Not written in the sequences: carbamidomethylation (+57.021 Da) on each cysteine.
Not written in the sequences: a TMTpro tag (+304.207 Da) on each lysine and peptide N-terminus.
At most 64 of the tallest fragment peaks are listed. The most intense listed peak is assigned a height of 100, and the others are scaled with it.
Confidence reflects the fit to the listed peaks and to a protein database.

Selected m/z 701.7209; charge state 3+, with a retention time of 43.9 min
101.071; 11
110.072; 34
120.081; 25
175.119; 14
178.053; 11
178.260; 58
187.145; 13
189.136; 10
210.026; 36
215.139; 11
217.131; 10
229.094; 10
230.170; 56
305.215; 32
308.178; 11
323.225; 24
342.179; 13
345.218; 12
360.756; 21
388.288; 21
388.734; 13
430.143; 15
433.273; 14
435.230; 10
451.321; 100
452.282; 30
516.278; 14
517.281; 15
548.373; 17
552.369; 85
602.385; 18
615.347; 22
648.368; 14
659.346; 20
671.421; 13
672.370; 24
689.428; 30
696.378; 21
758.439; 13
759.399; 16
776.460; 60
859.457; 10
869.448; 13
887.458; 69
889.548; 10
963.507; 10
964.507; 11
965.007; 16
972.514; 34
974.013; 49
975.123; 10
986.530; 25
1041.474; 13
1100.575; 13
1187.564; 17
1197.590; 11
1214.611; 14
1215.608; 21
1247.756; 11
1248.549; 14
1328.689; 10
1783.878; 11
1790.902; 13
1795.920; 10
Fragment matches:
ion	m/z
y1 +K	451.321
y2 +T	552.369
y3 +H	689.428
y3(2+)	345.218
y4 +S	776.460
y4(2+)	388.734
y5 +I	889.548
b1 +F	452.282
b2 +Y	615.347
b3 +G	672.370
b4 +S	759.399
b5 +Q	887.458
b6 +V	986.530
b7 +N	1100.575
b8 +N	1214.611
y3-H2O	671.421
b5-H2O	869.448
b8-NH3	1197.590
NN internal	229.094
QVN internal	342.179
Q immonium	101.071
H immonium	110.072
F immonium	120.081
intact tag	305.215
Peptide call: FYGSQVNNISHTK (99%)
Modifications: only the fixed ones; Explained intensity: 49%; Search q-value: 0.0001; Source protein: Actin nucleation-promoting factor WASL (Wasl, Q91YD9); Organism: Mus musculus; Precursor neutral mass: 2102.141 Da

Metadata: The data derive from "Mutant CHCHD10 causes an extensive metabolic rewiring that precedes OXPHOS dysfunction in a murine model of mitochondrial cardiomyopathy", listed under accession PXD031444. In terms of species, the sample is from Mus musculus. The proteins were cleaved with trypsin. Instrument: Orbitrap Fusion Lumos; fragmentation: HCD.